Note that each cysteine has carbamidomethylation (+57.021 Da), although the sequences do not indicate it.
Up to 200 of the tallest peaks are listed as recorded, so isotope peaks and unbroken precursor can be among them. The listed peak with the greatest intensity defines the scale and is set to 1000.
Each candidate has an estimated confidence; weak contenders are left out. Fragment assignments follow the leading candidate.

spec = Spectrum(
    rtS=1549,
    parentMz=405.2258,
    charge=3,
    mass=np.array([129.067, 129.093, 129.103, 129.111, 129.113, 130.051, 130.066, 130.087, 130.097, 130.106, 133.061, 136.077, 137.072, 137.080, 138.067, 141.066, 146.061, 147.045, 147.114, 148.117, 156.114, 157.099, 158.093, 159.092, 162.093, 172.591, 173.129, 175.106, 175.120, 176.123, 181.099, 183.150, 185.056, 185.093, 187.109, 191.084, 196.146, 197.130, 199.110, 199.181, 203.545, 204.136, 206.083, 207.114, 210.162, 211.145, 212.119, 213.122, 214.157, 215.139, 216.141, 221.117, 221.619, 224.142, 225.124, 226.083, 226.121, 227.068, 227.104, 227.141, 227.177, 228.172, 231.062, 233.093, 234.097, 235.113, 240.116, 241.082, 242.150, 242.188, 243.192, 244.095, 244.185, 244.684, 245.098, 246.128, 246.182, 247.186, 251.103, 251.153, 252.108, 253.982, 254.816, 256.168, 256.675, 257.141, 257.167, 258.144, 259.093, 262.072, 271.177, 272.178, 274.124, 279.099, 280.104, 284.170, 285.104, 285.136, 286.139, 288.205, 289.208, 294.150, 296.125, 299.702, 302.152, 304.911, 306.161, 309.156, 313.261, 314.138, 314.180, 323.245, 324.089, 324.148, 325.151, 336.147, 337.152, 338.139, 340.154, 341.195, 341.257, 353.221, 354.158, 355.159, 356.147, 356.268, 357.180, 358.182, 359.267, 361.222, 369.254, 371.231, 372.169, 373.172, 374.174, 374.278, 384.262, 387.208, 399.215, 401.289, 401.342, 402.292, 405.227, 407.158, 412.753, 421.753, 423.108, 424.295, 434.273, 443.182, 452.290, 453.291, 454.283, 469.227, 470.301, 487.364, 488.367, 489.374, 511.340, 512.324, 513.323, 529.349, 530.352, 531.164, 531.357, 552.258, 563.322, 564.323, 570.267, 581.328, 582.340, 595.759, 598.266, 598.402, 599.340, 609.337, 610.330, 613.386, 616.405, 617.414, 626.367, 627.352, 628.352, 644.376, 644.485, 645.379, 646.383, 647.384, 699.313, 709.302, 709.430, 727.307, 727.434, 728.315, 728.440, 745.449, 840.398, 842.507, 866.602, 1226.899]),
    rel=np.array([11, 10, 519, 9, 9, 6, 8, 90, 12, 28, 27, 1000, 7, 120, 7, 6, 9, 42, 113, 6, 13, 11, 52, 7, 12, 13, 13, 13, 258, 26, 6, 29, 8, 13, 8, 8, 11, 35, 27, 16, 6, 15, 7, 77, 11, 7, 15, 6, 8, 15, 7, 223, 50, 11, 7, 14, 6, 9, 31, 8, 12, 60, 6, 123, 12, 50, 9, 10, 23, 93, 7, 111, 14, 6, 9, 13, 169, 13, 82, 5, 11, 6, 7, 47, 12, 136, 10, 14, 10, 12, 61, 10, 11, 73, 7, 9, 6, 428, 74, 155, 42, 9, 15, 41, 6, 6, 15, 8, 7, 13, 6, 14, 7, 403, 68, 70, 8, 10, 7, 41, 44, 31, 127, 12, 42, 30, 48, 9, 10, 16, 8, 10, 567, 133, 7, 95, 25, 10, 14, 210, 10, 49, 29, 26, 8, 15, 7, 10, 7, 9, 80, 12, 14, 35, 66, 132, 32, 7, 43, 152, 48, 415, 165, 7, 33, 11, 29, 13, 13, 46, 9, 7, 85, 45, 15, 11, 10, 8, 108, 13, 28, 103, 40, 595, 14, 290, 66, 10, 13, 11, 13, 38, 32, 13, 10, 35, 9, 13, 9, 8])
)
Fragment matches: y1-H2O (129.103), y1-NH3 (130.087), y1 (147.114), y1 isotope (148.117), y2-H2O (228.172), b4++ (235.113), y4++ (244.185), y4++ isotope (244.684), y2 (246.182), y2 isotope (247.186), a2 (257.141), a2 isotope (258.144), b2 (285.136), b2 isotope (286.139), internal-SPE-H2O (296.125), y5-H2O++ (299.702), internal-SPE (314.138), internal-PEE-H2O (338.139), internal-LKV (341.257), internal-ELK-H2O (353.221), b3-H2O (354.158), b3-H2O isotope (355.159), internal-PEE (356.147), y3-H2O (356.268), internal-ELK (371.231), b3 (372.169), b3 isotope (373.172), b3 2nd isotope (374.174), y3 (374.278), parent+++ (405.227), y7-H2O++ (412.753), y7++ (421.753), internal-SPEE (443.182), b4 (469.227), internal-ELKV (470.301), y4 (487.364), y4 isotope (488.367), y4 2nd isotope (489.374), a5 (570.267), b5 (598.266), y5-H2O (598.402), y5 (616.405), y5 isotope (617.414), a6 (699.313), b6-H2O (709.302), b6 (727.307), y6-H2O (727.434), b6 isotope (728.315), y6-H2O isotope (728.440), y6 (745.449), b7 (840.398), y7 (842.507)
Best candidate: HFSPEELKVK, 99%
Modified residues: none; Precursor mass error: +4.4 ppm; Order taken from the database: H1-F2

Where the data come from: Organism: Homo sapiens. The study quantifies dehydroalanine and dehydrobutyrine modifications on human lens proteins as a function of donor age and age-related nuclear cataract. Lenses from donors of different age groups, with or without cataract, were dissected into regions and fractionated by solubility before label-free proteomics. Experimental condition: material: lens fiber cells; extract: urea-insoluble fraction. Cleavage enzyme: trypsin. Peptides were fragmented with HCD and the spectra were recorded on Q Exactive.